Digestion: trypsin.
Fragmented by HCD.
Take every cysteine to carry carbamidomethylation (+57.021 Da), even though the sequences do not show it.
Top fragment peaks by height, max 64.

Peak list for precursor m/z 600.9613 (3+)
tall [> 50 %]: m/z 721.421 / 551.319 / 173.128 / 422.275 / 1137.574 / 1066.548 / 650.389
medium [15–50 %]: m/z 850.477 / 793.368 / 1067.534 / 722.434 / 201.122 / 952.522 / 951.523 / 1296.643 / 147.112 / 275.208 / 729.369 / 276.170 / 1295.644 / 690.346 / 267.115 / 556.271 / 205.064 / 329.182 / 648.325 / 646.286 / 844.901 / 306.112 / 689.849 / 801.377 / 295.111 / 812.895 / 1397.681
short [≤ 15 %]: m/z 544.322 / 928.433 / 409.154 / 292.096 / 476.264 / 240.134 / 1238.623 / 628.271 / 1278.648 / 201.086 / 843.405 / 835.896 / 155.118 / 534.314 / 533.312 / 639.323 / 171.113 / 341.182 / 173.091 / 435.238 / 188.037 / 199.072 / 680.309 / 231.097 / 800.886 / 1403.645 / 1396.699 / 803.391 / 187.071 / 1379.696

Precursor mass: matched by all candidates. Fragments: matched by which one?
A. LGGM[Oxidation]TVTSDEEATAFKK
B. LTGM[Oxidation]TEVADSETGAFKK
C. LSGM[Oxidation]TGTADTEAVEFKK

C, i.e. LSGM[Oxidation]TGTADTEAVEFKK. Matched b and y ions per candidate: 4 for A, 3 for B and 17 for C.

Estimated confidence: 99%
Matched peaks:
y1	147.11
y2	275.21
y3	422.28
y4	551.32
y5	650.39
y6	721.42
y7	850.48
y8	951.52
y8^2+	476.26
y9	1066.55
y10	1137.57
y11	1238.62
y12	1295.64
y12^2+	648.33
y13	1396.70
y15^2+	800.89
b2	201.12
y4-18	533.31
y12-18^2+	639.32
y13-17	1379.70
y13-18^2+	689.85
y13-17^2+	690.35
y16-17^2+	835.90
b3-18	240.13
b4-64	341.18
b7-18	646.29
a2	173.13
int(AV)	171.11
int(TA)	173.09
int(AD)	187.07
int(EA)	201.09
int(GM[Oxidation])	205.06
int(TE)	231.10
int(FK)	276.17
int(SGM[Oxidation])	292.10
int(GM[Oxidation]T)	306.11
y8 13C	952.52
y12 13C	1296.64